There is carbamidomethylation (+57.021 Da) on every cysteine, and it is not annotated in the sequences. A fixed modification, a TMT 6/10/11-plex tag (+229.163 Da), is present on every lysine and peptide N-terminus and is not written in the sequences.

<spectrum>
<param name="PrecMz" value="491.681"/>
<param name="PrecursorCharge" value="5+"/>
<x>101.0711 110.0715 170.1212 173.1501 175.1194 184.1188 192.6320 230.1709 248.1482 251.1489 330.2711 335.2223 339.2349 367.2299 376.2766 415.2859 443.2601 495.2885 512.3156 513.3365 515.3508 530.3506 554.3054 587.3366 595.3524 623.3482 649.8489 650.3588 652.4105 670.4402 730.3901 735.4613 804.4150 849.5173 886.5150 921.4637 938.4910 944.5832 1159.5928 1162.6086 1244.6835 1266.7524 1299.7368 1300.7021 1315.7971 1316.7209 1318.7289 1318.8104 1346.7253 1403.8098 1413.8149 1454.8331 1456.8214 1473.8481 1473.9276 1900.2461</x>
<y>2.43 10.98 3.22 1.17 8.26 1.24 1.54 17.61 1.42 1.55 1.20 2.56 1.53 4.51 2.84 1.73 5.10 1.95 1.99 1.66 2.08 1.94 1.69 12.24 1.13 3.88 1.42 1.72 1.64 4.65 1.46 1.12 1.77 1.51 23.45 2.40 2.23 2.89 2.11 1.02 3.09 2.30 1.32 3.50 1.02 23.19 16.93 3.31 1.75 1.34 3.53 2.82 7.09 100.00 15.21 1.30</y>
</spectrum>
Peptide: HQQLSDLHKQNLEIHR
Certainty: 90%
Chemical formula: C101[13C]8H178N32[15N]2O30
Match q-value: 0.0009
From protein: RNA-binding protein 6 (RBM6, P78332)
Location: 973-988
Organism: Homo sapiens
Measured neutral mass: 2453.369 Da
Order taken from the database: L4-D6, K9-L12, E13-H15
Annotated peaks:
101.0711,Imm-Q
110.0715,Imm-H
175.1194,y1
184.1188,b1++
230.1709,tag ion
248.1482,b2++
339.2349,a1
367.2299,b1
495.2885,b2
554.3054,y4
595.3524,a3
623.3482,b3
650.3588,y5-NH3
921.4637,b6-NH3
938.4910,b6
1266.7524,y8
1403.8098,y9

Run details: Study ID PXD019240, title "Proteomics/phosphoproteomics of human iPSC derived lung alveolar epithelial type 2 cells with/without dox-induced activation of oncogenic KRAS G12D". The sample analysed here came from Homo sapiens. Conditions of this sample: strain: iPSC line with NKX2-1 GFP and SFTPC tdTomato reporters; material: iPSC-derived alveolar epithelial type 2 cells; genotype: doxycycline-inducible KRAS G12D in AAVS1; extract: whole proteome; tmt mix: doxycycline vs vehicle. The proteins were cleaved with trypsin. The spectra were recorded on Q Exactive HF-X. The peak lists were processed by MaxQuant, which moves fragments of known charge to their 1+ m/z.